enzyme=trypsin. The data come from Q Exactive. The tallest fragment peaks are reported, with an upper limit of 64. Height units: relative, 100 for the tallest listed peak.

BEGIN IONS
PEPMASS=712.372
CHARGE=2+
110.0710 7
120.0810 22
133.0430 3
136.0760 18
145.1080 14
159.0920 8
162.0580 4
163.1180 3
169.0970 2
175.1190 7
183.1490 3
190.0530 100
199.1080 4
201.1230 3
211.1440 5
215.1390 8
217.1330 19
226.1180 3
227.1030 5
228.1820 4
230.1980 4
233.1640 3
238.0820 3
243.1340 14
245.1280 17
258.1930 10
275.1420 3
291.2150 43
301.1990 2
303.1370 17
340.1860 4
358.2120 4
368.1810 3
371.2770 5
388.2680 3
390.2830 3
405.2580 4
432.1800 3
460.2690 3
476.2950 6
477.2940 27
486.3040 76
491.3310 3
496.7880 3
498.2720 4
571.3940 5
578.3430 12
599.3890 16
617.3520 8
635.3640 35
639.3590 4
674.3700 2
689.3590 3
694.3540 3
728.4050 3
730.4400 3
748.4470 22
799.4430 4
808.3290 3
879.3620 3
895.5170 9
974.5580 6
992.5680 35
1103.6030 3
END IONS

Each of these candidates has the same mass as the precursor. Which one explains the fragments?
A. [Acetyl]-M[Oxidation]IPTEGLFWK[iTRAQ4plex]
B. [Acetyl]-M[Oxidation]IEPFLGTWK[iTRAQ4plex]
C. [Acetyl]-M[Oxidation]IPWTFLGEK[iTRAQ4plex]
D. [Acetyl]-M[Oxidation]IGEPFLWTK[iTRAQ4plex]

Option: B; peptide: [Acetyl]-M[Oxidation]IEPFLGTWK[iTRAQ4plex].

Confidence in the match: very strong, 99%
Assigned peaks:
m/z 120.0810: immonium F
m/z 145.1080: whole tag
m/z 159.0920: immonium W
m/z 162.0580: a1
m/z 190.0530: b1
m/z 199.1080: int EP-CO
m/z 215.1390: int IE-CO
m/z 217.1330: int PF-CO
m/z 227.1030: int EP
m/z 243.1340: int IE
m/z 245.1280: int PF
m/z 275.1420: a2
m/z 291.2150: y1
m/z 303.1370: b2
m/z 340.1860: int IEP
m/z 358.2120: int PFL
m/z 368.1810: b3-CH4SO
m/z 432.1800: b3
m/z 460.2690: y2-NH3
m/z 477.2940: y2
m/z 496.7880: y7++
m/z 578.3430: y3
m/z 617.3520: y4-H2O
m/z 635.3640: y4
m/z 730.4400: y5-H2O
m/z 748.4470: y5
m/z 895.5170: y6
m/z 974.5580: y7-H2O
m/z 992.5680: y7
m/z 1103.6030: y8-H2O